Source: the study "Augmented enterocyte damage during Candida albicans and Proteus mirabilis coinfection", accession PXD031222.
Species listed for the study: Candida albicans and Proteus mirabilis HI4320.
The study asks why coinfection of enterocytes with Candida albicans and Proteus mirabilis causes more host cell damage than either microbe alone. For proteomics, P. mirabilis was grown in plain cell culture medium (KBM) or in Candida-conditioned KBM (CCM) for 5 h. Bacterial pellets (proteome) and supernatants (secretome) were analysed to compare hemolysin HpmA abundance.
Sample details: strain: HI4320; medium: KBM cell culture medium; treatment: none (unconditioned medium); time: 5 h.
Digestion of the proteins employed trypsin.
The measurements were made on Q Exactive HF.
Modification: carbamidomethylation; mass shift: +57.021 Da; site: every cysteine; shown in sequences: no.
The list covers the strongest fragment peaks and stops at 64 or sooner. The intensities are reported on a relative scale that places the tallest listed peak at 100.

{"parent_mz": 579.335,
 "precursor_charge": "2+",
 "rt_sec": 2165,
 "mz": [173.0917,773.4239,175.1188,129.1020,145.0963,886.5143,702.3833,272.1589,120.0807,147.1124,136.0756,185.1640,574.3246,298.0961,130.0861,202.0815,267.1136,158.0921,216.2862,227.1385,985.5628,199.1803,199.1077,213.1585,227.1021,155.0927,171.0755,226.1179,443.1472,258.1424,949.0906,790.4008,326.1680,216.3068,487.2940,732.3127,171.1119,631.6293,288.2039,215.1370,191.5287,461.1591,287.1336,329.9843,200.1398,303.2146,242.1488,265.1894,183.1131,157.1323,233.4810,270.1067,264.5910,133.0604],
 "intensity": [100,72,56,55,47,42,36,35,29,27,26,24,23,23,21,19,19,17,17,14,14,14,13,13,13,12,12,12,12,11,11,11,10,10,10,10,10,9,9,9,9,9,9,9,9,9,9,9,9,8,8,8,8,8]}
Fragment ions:
a2 145.0963
y1-17 158.0921
internal AV 171.1119
b2 173.0917
y1 175.1188
internal VL-28 185.1640
internal VL 213.1585
internal QL 242.1488
b3 272.1589
internal AQS 287.1336
y2 288.2039
y4 487.2940
y5 574.3246
y6 702.3833
y7 773.4239
y8 886.5143
y9 985.5628
Match: TAVLAQSAQLR - 99%
PTMs: none
Molecular formula: C49H88N16O16
Organism: Proteus mirabilis
Precursor neutral mass: 1156.655 Da